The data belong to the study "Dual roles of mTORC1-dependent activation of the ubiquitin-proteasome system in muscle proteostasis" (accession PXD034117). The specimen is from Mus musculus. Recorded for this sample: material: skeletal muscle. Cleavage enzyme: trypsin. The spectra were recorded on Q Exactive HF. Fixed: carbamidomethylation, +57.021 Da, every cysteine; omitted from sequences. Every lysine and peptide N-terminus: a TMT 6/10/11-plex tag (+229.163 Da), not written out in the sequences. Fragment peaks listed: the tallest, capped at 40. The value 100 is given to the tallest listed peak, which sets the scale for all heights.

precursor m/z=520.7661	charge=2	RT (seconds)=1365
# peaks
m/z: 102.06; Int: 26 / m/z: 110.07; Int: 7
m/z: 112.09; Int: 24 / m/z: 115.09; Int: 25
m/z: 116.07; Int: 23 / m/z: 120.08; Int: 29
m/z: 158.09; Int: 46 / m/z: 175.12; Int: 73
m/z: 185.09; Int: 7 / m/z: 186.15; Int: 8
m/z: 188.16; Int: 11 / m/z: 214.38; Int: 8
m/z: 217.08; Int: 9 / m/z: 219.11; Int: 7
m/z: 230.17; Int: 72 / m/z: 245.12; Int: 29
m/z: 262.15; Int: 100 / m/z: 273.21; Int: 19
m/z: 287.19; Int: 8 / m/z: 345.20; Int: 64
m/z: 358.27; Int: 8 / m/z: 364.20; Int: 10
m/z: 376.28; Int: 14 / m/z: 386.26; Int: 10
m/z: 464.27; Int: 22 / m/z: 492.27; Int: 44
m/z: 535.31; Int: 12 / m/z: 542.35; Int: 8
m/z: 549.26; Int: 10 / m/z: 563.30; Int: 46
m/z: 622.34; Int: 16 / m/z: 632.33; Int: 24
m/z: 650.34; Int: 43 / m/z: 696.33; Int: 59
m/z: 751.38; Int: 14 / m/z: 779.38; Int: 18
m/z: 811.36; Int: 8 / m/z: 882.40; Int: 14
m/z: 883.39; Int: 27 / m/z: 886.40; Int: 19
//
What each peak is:
- y1, 175.12
- y2, 262.15
- y5, 549.26
- y6, 696.33
- b1, 345.20
- b2, 492.27
- b3, 563.30
- b4, 650.34
- b5, 779.38
- y1-17, 158.09
- y2-17, 245.12
- b4-18, 632.33
- a2, 464.27
- a3, 535.31
- a4, 622.34
- a5, 751.38
- internal-SE, 217.08
- internal-FA, 219.11
- immonium E, 102.06
- immonium R-17, 112.09
- immonium F, 120.08
- cleaved tag, 230.17
Putative IDs:
* DFASESR, 99%
Mods: only the fixed ones
Molecular formula: C41[13C]4H70N11[15N]O16
Calculated mass: 1039.5137 Da
Mass error: +3.8 ppm
Share of listed intensity explained: 77%
Bonds covered: 6 of 6
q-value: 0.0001
From protein: Heat shock protein 75 kDa, mitochondrial (Trap1, Q9CQN1)
Residues: 265-271
Taxon: Mus musculus
Order not fixed by the main ion series: none